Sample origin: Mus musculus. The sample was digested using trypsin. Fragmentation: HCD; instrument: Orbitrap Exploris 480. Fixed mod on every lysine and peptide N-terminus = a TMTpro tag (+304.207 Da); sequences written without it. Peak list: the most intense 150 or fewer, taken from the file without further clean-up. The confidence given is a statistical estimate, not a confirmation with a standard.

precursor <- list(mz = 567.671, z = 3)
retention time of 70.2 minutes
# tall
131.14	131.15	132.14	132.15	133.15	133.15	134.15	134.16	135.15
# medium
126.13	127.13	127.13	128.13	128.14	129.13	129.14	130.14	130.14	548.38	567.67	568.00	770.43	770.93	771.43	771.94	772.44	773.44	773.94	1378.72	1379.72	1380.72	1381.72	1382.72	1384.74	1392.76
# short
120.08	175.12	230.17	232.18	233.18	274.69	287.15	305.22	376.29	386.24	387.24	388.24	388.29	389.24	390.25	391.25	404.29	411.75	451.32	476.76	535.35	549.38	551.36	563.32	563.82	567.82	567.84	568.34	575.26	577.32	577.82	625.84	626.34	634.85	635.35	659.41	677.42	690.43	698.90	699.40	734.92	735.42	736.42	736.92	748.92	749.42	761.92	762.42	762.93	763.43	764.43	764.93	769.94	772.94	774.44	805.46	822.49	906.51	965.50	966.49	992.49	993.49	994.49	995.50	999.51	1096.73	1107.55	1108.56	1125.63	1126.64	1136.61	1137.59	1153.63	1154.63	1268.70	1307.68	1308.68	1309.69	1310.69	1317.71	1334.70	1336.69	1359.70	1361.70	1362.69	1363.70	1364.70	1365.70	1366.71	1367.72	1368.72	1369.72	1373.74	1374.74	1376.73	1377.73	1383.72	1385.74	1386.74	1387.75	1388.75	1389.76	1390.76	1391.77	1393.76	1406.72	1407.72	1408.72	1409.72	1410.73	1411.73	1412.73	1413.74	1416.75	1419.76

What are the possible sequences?
* VFRDTTEPK, confident, 99%

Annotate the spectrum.
imm(F) = 120.08 | tag reporter = 126.13 | tag reporter = 127.13 | tag reporter = 127.13 | tag reporter = 128.13 | tag reporter = 128.14 | tag reporter = 129.13 | tag reporter = 129.14 | tag reporter = 130.14 | tag reporter = 130.14 | tag reporter = 131.14 | tag reporter = 131.15 | tag reporter = 132.14 | tag reporter = 132.15 | tag reporter = 133.15 | tag reporter = 133.15 | tag reporter = 134.15 | tag reporter = 134.16 | tag reporter = 135.15 | y2^2 = 274.69 | whole tag = 305.22 | a1 = 376.29 | b1 = 404.29 | b4^2 = 411.75 | y1 = 451.32 | y2 = 548.38 | y2 13C = 549.38 | b2 = 551.36 | parent^3 = 567.67 | parent^3 13C = 568.00 | parent^3 13C2 = 568.34 | b7^2 = 577.32 | b7^2 13C = 577.82 | b8^2 = 625.84 | b8^2 13C = 626.34 | y3-18 = 659.41 | y3 = 677.42 | b3-17 = 690.43 | b4-17 = 805.46 | b4 = 822.49 | b5-17 = 906.51 | a7 = 1125.63 | a7 13C = 1126.64 | b7-17 = 1136.61 | b7 = 1153.63 | b7 13C = 1154.63

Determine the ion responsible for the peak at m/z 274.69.
The peak at m/z 274.69 is the ion y2^2, which here means the last 2 residues (PK), charge 2+.